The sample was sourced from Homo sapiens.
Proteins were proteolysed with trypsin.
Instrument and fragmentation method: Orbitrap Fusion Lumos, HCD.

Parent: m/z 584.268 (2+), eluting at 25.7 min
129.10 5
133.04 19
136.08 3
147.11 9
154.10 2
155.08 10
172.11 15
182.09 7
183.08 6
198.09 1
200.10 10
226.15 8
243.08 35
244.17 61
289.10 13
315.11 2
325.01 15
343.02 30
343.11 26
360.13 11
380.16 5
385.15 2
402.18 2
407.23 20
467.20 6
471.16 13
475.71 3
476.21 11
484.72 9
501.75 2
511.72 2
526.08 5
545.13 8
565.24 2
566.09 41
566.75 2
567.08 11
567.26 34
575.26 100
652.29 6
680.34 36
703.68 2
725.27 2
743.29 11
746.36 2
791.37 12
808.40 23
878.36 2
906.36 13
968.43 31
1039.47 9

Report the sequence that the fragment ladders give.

From precursor m/z 584.268 and charge 2+, the neutral mass comes to 1166.521 Da.

y ions in order from the C-terminus, measured from water plus a proton (19.018):
y1 147.11: +128.09 = K
y2 244.17: +97.06 = P
y3 407.23: +163.06 = Y
y4 567.26: +160.03 = C(+57.02)
y5 680.34: +113.08 = L/I
y6 808.40: +128.06 = Q
y7 968.43: +160.03 = C(+57.02)
y8 1039.47: +71.04 = A
Step from the last y ion to MH+: 128.06 = Q

The b ladder begins at 1.007 (a proton) and is read from the N-terminus:
b2 200.10: +199.09 = a gap that could be A + Q
b3 360.13: +160.03 = C(+57.02)

For the matched peptide, QAC(cam)QLC(cam)YPK, the calculated mass is 1166.521 Da. Caveat: nothing in these steps tells L from I.

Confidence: 99%
Fragment assignments:
147.11: y1
244.17: y2
407.23: y3
567.26: y4
680.34: y5
808.40: y6
968.43: y7
484.72: y7²⁺
1039.47: y8
200.10: b2
360.13: b3
129.10: y1-H2O
226.15: y2-H2O
791.37: y6-NH3
476.21: y7-NH3²⁺
511.72: y8-NH3²⁺
182.09: b2-H2O
183.08: b2-NH3
343.11: b3-NH3
471.16: b4-NH3
743.29: b6-H2O
906.36: b7-H2O
172.11: a2
575.26: p-H2O²⁺
289.10: int. C(cam)Q
402.18: int. C(cam)QL
565.24: int. QLC(cam)Y
133.04: imm. C(cam)
136.08: imm. Y